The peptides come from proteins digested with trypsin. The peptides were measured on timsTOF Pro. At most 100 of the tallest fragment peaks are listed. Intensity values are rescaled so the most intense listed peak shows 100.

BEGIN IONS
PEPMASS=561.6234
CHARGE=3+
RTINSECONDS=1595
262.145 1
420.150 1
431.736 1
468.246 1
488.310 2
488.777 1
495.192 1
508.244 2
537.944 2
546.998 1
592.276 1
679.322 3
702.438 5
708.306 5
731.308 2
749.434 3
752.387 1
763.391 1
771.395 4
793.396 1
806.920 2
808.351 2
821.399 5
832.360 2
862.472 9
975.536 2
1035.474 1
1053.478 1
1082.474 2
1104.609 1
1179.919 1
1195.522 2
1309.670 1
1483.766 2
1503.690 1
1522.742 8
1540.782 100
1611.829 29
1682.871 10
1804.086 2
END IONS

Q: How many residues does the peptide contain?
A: 16 residues in total.

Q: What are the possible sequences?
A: AAGGNHAELC(cam)TLLLDK (prob. 0.99)

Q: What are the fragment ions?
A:
m/z 262.145: y2
m/z 431.736: y7²⁺
m/z 488.310: y4
m/z 537.944: y15³⁺
m/z 702.438: y6
m/z 708.306: b8
m/z 793.396: a9
m/z 821.399: b9
m/z 862.472: y7
m/z 975.536: y8
m/z 1082.474: b11
m/z 1104.609: y9
m/z 1483.766: y13
m/z 1522.742: y14-H2O
m/z 1540.782: y14
m/z 1611.829: y15
m/z 1682.871: prec